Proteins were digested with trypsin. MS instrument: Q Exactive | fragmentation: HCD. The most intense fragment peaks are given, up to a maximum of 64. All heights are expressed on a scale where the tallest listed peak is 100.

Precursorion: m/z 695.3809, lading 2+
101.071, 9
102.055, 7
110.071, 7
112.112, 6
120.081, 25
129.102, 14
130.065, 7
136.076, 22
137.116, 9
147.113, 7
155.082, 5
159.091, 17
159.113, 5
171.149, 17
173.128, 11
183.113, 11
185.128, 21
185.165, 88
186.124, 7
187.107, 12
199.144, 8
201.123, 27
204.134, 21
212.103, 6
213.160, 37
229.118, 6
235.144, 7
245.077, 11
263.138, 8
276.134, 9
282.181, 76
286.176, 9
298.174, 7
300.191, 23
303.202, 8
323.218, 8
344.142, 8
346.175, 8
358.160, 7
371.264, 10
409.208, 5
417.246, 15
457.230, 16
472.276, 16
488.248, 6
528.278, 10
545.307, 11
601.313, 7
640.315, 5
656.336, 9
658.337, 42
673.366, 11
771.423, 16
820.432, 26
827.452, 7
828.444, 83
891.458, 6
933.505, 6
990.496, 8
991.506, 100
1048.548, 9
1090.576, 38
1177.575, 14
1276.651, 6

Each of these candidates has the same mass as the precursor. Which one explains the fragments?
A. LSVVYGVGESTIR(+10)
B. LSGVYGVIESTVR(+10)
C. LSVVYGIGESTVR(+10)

Selected: C, LSVVYGIGESTVR(+10). Matched b and y ion counts: 7 for A, 4 for B and 10 for C.

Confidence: 0.99
Fragment matches:
102.06  imm. E
136.08  imm. Y
159.11  internal SV-CO
171.15  internal VV-CO
173.13  a2+
183.11  b2-H2O+
185.13  y1+
187.11  internal SV
199.14  internal VV
201.12  b2+
235.14  internal VY-CO
263.14  internal VY
282.18  b3-H2O+
286.18  internal SVV
300.19  b3+
472.28  y4+
601.31  y5+
658.34  y6+
771.42  y7+
828.44  y8+
991.51  y9+
1090.58  y10+